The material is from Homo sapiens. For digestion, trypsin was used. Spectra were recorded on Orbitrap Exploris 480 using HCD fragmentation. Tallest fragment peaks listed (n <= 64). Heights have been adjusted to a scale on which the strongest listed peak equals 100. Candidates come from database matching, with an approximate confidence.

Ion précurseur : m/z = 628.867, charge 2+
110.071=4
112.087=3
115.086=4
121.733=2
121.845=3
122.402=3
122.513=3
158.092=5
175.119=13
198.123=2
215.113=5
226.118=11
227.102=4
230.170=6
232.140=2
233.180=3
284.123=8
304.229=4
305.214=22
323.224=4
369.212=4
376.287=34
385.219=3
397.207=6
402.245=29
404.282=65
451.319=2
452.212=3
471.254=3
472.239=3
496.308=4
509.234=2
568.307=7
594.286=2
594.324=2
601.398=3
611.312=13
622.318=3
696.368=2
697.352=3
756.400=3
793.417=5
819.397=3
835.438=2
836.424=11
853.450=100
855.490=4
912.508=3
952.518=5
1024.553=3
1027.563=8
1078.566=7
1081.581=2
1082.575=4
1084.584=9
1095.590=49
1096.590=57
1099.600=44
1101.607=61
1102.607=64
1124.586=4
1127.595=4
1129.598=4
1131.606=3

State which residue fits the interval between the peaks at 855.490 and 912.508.
A gap of 57.018 fits glycine (G), residue mass 57.021.

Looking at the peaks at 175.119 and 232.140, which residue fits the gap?
The match is glycine (G): gap 57.021, residue mass 57.021.

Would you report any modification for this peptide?
Yes; a TMTpro tag on the N-terminus.

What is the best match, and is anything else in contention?
* [TMTpro]-VPQPEGLGR [99%]

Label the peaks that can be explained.
175.119	y1
232.140	y2
402.245	y4
756.400	y7
853.450	y8
404.282	b1
855.490	b5
912.508	b6
158.092	y1-NH3
215.113	y2-NH3
385.219	y4-NH3
611.312	y6-NH3
835.438	y8-H2O
836.424	y8-NH3
376.287	a1
601.398	a3
284.123	internal-PEG
397.207	internal-PEGL
452.212	internal-PQPE
509.234	internal-PQPEG
622.318	internal-PQPEGL
112.087	imm(R-NH3)
305.214	intact tag

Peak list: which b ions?
b1, b5 and b6.

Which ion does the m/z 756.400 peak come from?
The ion observed at m/z 756.400 is y7. It represents the last 7 residues (QPEGLGR), charge 1+.